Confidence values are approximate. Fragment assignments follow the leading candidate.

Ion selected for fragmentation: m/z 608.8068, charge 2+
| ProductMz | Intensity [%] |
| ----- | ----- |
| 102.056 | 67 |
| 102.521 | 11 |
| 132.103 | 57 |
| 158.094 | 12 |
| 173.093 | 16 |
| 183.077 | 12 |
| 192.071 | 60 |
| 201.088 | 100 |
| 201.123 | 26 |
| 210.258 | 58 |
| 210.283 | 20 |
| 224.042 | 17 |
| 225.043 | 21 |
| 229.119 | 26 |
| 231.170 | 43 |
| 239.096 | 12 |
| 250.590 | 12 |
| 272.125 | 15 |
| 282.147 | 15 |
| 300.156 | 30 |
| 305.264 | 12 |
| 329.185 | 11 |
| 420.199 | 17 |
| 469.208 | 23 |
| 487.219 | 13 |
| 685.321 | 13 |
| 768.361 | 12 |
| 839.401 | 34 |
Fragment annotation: 102.056 -> a1; 132.103 -> y1; 173.093 -> a2; 183.077 -> b2-H2O; 201.088 -> b2; 201.123 -> internal-VE-CO; 229.119 -> internal-VE; 231.170 -> y2; 272.125 -> internal-EAA; 282.147 -> b3-H2O; 300.156 -> b3; 685.321 -> b8; 768.361 -> b9-H2O; 839.401 -> b10-H2O
Interpretation: EAVEAAGGTAEVI, probability 0.90
Modifications: none | Chemical formula: C51H85N13O21 | Calculated mass: 1215.5983 Da | Intensity explained: 61% | Cleavages seen: 5 of 12 | Protein match: Large ribosomal subunit protein uL15 (rplO, P19946) | Precursor neutral mass: 1215.599 Da

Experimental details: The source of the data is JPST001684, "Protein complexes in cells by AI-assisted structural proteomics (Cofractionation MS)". The sample is from Bacillus subtilis subsp. subtilis str. 168. The sample: strain: 168. The protease here was trypsin. Mass spectrometer used: Q Exactive.